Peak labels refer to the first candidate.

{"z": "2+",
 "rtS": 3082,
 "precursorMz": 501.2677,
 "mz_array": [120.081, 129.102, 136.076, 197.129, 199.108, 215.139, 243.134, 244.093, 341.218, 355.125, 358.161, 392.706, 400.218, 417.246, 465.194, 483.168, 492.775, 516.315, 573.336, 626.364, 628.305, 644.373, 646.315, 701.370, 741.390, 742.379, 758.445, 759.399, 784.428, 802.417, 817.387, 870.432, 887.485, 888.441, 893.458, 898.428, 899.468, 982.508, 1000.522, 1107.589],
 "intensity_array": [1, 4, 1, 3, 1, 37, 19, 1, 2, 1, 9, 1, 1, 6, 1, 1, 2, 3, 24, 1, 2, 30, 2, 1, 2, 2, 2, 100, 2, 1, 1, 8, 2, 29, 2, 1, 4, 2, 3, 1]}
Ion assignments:
| m/z | ion |
|---|---|
| 215.14 | a2 |
| 243.13 | b2 |
| 244.09 | int(DAG) |
| 358.16 | b3 |
| 400.22 | y3-NH3 |
| 417.25 | y3 |
| 516.32 | y4 |
| 573.34 | y5 |
| 626.36 | y6-H2O |
| 644.37 | y6 |
| 741.39 | b7 |
| 742.38 | y7-NH3 |
| 759.40 | y7 |
| 870.43 | b8 |
| 888.44 | y8 |
Assignment: LEDAGVREL
P(correct): 99%
Mods: none; Molecular formula: C42H72N12O16; Calculated monoisotopic mass: 1000.5189 Da; Precursor mass error: +1.9 ppm; Bonds covered: 8 of 8; Residues the ladder does not order: none

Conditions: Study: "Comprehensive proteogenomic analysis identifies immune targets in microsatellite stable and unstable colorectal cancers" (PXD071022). This one is from Homo sapiens. Experimental condition: material: primary tumor tissue (large intestine); clinical group: mucinous adenocarcinoma; extract: HLA class I peptides (W6/32 immunoprecipitation). The spectra come from peptides that were not subjected to protease digestion. Spectrometer: Orbitrap Ascend.